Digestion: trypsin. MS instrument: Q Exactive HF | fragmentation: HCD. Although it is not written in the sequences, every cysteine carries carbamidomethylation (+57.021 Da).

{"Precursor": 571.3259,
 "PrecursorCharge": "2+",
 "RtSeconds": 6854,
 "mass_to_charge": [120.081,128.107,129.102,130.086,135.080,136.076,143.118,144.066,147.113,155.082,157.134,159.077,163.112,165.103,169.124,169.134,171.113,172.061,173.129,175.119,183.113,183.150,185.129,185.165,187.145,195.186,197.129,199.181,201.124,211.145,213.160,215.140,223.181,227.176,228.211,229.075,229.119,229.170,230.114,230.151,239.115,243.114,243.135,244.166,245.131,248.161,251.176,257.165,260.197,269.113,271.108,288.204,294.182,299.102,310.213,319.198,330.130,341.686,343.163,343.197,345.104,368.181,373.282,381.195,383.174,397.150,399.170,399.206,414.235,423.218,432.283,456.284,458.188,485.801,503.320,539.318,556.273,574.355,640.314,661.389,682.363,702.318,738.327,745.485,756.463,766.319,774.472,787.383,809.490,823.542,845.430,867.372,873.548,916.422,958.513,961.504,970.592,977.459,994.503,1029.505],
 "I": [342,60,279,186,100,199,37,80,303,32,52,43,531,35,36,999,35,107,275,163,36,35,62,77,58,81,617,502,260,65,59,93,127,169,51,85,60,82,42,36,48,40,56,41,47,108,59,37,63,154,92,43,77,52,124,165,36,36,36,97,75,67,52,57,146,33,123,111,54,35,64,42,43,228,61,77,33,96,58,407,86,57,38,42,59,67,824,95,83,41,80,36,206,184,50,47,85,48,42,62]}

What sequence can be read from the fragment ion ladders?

In neutral form, the 2+ precursor at m/z 571.3259 has a mass of 1140.637 Da.

The y ions, taken from the C-terminus, build up from water plus a proton (19.018):
y1 147.113: +128.095 = K
y2 248.161: +101.048 = T
y3 319.198: +71.037 = A
y4 432.283: +113.085 = L/I
y5 503.320: +71.037 = A
y6 574.355: +71.035 = A
y7 661.389: +87.034 = S
y8 774.472: +113.083 = L/I
y9 873.548: +99.076 = V
y10 970.592: +97.044 = P
Subtract the last y ion from the whole peptide (MH+): 171.05 = a gap, perhaps G + N

b series from the N-terminal end, starting value H+ (1.007):
b? 172.061: +171.054 = a gap, perhaps G + N
b? 269.113: +97.052 = P
b? 368.181: +99.068 = V

Together the steps give (171.054 Da)PVLSAALATK, with each open stretch written as its mass. I and L are not distinguished.

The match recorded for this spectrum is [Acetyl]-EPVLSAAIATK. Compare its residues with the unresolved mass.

[Acetyl]-E weighs 171.053, for the gap of 171.054.
Calculated mass 1140.639 Da; observed 1140.637 Da.

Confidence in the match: 0.90
Matched peaks: 129.102 (y_1-H2O), 130.086 (y_1-NH3), 144.066 (a_1), 147.113 (y_1), 172.061 (b_1), 230.114 (int. SAA), 230.151 (y_2-H2O), 248.161 (y_2), 269.113 (b_2), 310.213 (int. PVL), 319.198 (y_3), 343.197 (int. LSAA), 368.181 (b_3), 432.283 (y_4), 485.801 (y_10++), 503.320 (y_5), 539.318 (int. PVLSAA), 574.355 (y_6), 661.389 (y_7), 756.463 (y_8-H2O), 774.472 (y_8), 873.548 (y_9), 970.592 (y_10)